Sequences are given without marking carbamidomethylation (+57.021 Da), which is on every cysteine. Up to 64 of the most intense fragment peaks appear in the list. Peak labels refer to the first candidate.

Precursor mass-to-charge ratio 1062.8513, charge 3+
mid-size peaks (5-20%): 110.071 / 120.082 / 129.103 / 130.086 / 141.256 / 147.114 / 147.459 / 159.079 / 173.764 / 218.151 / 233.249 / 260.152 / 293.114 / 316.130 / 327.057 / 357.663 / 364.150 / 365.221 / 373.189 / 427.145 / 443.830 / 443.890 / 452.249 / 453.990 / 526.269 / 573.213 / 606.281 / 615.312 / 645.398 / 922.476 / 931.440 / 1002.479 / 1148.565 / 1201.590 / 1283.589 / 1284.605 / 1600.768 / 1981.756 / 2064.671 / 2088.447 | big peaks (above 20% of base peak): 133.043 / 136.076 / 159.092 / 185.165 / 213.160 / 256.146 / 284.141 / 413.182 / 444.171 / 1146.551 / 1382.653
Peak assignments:
147.114: y1 +K
218.151: y2 +A
365.221: y3 +F
452.249: y4 +S
615.312: y5 +Y
931.440: y9
1002.479: y10 +A
1146.551: y12 +GS
1283.589: y13 +H
1382.653: y14 +V
1201.590: y23++
213.160: b2 +IV
373.189: b3 +C
129.103: y1-H2O
130.086: y1-NH3
185.165: a2
256.146: internal PW-CO
284.141: internal PW
293.114: internal YE
316.130: internal WE
364.150: internal YEA
413.182: internal PWE
444.171: internal CPW
573.213: internal CPWE
110.071: imm H
120.082: imm F
133.043: imm C(cam)
136.076: imm Y
159.092: imm W
Proposed sequence: IVCPWEIYEALAEMVVHGSASGTAYSFAK - 0.90
Mods: only the fixed ones | Formula: C145H216N34O43S2 | Calculated monoisotopic mass: 3185.5202 Da | Error: +3.7 ppm | Bonds covered: 13 of 28 | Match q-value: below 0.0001 | Observed mass: 3185.532 Da

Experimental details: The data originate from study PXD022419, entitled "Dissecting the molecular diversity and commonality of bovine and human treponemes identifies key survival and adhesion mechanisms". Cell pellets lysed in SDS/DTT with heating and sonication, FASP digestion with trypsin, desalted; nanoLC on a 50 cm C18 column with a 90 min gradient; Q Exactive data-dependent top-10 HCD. Sample conditions: material: cell pellet. The protease here was trypsin. Data acquired on Q Exactive.